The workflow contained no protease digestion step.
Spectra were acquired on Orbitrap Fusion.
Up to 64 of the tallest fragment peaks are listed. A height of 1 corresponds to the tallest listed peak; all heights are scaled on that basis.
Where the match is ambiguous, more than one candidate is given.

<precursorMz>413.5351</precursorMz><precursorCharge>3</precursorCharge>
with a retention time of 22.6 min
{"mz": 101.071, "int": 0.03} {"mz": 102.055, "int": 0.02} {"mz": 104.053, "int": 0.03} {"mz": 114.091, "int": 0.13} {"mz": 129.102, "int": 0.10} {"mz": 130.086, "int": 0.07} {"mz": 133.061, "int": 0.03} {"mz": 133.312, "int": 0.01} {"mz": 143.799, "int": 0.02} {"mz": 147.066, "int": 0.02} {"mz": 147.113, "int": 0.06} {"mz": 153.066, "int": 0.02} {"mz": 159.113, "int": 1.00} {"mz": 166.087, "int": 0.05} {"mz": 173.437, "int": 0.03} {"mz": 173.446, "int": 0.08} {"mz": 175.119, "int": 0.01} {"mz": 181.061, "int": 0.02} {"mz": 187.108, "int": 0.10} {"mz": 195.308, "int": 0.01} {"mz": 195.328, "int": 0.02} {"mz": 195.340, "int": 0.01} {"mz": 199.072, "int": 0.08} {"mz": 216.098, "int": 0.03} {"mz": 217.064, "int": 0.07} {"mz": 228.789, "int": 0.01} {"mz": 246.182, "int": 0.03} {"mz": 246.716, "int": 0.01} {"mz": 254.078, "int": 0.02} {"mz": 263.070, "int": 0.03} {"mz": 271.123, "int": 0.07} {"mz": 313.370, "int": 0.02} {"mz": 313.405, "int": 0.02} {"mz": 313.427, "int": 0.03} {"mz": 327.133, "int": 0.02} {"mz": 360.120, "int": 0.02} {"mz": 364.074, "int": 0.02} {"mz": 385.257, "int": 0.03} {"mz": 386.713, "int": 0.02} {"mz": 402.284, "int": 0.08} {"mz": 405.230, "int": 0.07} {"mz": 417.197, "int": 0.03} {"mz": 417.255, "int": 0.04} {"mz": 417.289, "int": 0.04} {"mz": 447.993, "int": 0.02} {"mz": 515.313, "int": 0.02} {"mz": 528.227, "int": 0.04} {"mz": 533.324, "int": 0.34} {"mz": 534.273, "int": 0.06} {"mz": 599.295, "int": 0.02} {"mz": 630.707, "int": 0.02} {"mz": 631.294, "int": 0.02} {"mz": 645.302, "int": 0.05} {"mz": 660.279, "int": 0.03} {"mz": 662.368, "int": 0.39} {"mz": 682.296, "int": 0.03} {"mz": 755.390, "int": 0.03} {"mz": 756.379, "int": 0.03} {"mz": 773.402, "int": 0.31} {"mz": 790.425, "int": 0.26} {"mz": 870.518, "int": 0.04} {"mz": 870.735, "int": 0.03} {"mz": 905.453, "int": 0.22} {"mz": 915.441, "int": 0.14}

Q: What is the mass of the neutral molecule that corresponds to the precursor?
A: The expression (m/z − 1.00728) × 3 evaluates to 1237.583 Da.

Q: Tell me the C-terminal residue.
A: Lysine, symbol K.

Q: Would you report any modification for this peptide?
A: Yes. Modification list: oxidation on M3.

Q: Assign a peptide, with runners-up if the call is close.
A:
* SVM(ox)DQEMRVK, 0.99

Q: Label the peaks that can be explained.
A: {"147.113": "y(1)", "246.182": "y(2)", "402.284": "y(3)", "533.324": "y(4)", "662.368": "y(5)", "790.425": "y(6)", "905.453": "y(7)", "187.108": "b(2)", "129.102": "y(1)-H2O", "130.086": "y(1)-NH3", "385.257": "y(3)-NH3", "515.313": "y(4)-H2O", "773.402": "y(6)-NH3", "386.713": "y(6)-H2O++", "159.113": "a(2)", "263.070": "int. M(ox)D", "101.071": "immonium Q", "102.055": "immonium E", "104.053": "immonium M"}

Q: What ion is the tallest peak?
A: The identity of the m/z 159.113 peak is a(2): the first 2 residues (SV), charge 1+, minus CO.

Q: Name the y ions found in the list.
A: y1, y2, y3, y4, y5, y6 and y7.

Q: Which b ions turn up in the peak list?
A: b2.

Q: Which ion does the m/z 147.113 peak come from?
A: At m/z 147.113 the ion is y(1), which denotes the last residue (K), charge 1+.